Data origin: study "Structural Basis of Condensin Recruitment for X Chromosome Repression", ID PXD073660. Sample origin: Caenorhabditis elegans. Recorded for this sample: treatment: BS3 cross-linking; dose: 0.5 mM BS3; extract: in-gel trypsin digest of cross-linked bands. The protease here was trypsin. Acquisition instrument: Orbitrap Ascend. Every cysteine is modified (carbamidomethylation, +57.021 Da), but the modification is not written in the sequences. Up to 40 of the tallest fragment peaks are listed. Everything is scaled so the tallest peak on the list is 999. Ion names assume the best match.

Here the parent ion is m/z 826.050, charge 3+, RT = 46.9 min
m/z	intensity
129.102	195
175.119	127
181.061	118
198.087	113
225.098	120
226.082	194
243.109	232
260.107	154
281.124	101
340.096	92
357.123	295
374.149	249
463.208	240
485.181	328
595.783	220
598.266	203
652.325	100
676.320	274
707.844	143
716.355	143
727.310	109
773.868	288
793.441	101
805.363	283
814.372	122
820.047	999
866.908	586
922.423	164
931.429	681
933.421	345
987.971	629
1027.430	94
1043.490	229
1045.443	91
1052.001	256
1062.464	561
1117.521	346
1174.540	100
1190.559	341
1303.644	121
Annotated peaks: 175.119 y1 +R | 463.208 y3 +CQ | 676.320 y5 +NV | 805.363 y6 +E | 933.421 y7 +Q | 1062.464 y8 +E | 1190.559 y9 +K | 595.783 y9++ | 1303.644 y10 +L | 652.325 y10++ | 716.355 y11++ +Q | 773.868 y12++ +D | 866.908 y13++ +W | 931.429 y14++ +E | 987.971 y15++ +L | 1052.001 y16++ +Q | 1117.521 y17++ +M | 1174.540 y18++ +N | 243.109 b2 +QN | 374.149 b3 +M | 1045.443 b8 | 707.844 b11++ +QLK | 922.423 y14-H2O++ | 1043.490 y16-NH3++ | 225.098 b2-H2O | 226.082 b2-NH3 | 357.123 b3-NH3 | 485.181 b4-NH3 | 598.266 b5-NH3 | 727.310 b6-NH3 | 1027.430 b8-H2O | 820.047 p-H2O+++ | 260.107 MQ internal
Proposed peptide: QNMQLEWDQLKEQENVCQR - 0.99
Mods: only the fixed ones
Formula: C102H162N32O36S2
Calculated monoisotopic mass: 2475.1271 Da
Share of listed intensity explained: 92%
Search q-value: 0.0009
Source protein: Chromosome condensation protein dpy-27 (dpy-27, P48996)
Measured neutral mass: 2475.128 Da
Stretches of unproven order: N15-V16, C17-Q18